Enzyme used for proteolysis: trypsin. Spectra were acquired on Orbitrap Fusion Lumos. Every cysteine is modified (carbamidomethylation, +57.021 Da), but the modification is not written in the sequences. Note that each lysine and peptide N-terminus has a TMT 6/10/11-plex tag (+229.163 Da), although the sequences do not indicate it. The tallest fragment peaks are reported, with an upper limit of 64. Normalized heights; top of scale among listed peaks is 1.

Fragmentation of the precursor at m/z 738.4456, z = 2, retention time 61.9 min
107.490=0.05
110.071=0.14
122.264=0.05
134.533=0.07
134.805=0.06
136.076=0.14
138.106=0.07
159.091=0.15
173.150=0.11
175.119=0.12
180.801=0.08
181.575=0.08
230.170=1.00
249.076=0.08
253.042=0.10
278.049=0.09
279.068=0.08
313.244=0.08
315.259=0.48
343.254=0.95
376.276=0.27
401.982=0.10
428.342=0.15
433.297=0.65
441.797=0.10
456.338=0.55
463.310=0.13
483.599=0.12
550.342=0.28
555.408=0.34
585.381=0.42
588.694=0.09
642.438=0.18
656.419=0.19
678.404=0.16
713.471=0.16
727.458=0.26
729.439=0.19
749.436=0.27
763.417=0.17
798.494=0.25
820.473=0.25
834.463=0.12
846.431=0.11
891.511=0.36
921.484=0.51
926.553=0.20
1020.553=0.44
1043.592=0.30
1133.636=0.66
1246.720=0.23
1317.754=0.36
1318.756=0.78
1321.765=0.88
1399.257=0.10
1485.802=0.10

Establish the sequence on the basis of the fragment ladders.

The precursor sits at m/z 738.4456 with charge 2+, so the neutral mass is 1474.877 Da.

Here is the y series, read from the C-terminus and starting from water plus a proton (19.018):
y1 376.276: +357.258 = K(+229.16)
y2 463.310: +87.034 = S
y3 550.342: +87.032 = S
y4 678.404: +128.062 = Q
y5 749.436: +71.032 = A
y6 820.473: +71.037 = A
y7 891.511: +71.038 = A
y8 1020.553: +129.042 = E
y9 1133.636: +113.083 = L/I
Interval from the last y ion to the full peptide (MH+): 342.25 = L/I with the terminal +229.16

Stepping through the b ions from the N-terminus, beginning from a proton (1.007):
b1 343.254: +342.247 = L/I with the terminal +229.16
b2 456.338: +113.084 = L/I
b3 585.381: +129.043 = E
b4 656.419: +71.038 = A
b5 727.458: +71.039 = A
b6 798.494: +71.036 = A
b7 926.553: +128.059 = Q
What remains between the final b ion and the whole peptide (MH+, less water)? 531.32 = unidentified residues

Match = LLEAAAQSSK, mass (calc.) = 1474.876 Da. Telling L from I takes more than these masses.

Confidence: 99%
Peak identities:
mz,ion
376.28,y1 +K
463.31,y2 +S
550.34,y3 +S
678.40,y4 +Q
749.44,y5 +A
820.47,y6 +A
891.51,y7 +A
1020.55,y8 +E
1133.64,y9 +L
343.25,b1 +L
456.34,b2 +L
585.38,b3 +E
656.42,b4 +A
727.46,b5 +A
798.49,b6 +A
926.55,b7 +Q
315.26,a1
428.34,a2
729.44,p-H2O^2
230.17,whole tag